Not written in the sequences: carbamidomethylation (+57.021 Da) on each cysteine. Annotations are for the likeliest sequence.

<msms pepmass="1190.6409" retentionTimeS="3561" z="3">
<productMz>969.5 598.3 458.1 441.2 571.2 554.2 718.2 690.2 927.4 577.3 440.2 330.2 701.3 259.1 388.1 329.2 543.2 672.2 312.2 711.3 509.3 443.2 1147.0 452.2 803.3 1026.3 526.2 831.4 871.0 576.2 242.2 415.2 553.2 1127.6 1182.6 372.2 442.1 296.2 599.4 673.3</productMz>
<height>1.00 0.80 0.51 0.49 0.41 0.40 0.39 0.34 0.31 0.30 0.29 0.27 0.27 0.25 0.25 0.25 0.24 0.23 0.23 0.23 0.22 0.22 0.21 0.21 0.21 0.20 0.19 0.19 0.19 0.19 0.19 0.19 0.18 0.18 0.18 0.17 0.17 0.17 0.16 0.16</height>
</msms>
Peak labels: b3+ or y3-H2O+ 329.2, y3-NH3+ 330.2, b4-H2O+ 440.2, b4-NH3+ 441.2, b4-NH3+ isotope 442.1, b4+ 458.1, a5+ 543.2, b5-H2O+ 553.2, b5+ 571.2, y6+ 598.3, y6+ isotope 599.4, b6-NH3+ 701.3, b6+ 718.2, b7+ 831.4, y18++ 871.0, y10+ 927.4, y20++ 969.5, y12+ 1127.6, y23++ 1147.0, y24++ 1182.6
Sequences that fit: {"QAEEIFISSTTAEIIPVVTLDGQSIGSGKPGPVTK": 0.90}
Modified residues: none
Calculated monoisotopic mass: 3568.8876 Da
Precursor error: +3.7 ppm
Share of listed intensity explained: 59%
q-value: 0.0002
Protein: D-alanine aminotransferase (dat, O07597)
Location: 231-265
Organism: Bacillus subtilis
Observed mass: 3568.901 Da
Residues whose order the peaks leave open: Q1-E4, S8-T11, E13-I15, P16-V17, V18-Q23, S24-I25, G26-K29, P30-K35

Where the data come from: Sample source (organism): Bacillus subtilis subsp. subtilis NCIB 3610 = ATCC 6051 = DSM 10. Recorded for this sample: strain: NCIB 3610; material: pellicle biofilm cells; time: 32 h. The protein sample was treated with trypsin for digestion. Fragment ions were generated by HCD. Fragment tolerance: 0.5 m/z.